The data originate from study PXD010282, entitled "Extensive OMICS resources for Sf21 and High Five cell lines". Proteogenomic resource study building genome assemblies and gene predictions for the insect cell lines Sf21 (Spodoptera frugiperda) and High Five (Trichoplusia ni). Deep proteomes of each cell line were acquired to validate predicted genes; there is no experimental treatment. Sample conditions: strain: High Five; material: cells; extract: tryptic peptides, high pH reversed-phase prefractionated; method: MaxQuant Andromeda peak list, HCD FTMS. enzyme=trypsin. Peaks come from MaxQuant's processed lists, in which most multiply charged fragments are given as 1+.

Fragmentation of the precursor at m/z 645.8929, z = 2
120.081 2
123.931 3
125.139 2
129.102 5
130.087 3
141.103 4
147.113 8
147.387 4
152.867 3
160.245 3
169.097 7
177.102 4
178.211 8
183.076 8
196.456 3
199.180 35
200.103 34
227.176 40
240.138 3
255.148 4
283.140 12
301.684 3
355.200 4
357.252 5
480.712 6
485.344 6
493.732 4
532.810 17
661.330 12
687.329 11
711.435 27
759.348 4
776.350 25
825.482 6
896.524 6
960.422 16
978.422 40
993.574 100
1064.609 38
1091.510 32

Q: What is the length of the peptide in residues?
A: 12 residues.

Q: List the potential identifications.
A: IIAPANPEKPIK
Conf.: 99%

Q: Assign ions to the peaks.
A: 147.113: y1 | 357.252: y3 | 485.344: y4 | 711.435: y6 | 825.482: y7 | 896.524: y8 | 993.574: y9 | 1064.609: y10 | 532.810: y10++ | 227.176: b2 | 129.102: y1-H2O | 130.087: y1-NH3 | 199.180: a2 | 141.103: internal AP-CO | 169.097: internal AP | 283.140: internal PAN | 355.200: internal PEK

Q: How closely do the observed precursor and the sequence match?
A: Error +0.4 ppm vs. calculated m/z 645.8926.

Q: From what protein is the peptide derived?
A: SFRICE_001858 (SFRICE_001858, A0A2H1V7H1, Spodoptera frugiperda), residues 953 to 964; it is shared, with other genes numbering 2.

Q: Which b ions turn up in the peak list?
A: b2.

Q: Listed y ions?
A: y1, y3, y4, y6, y7, y8, y9 and y10.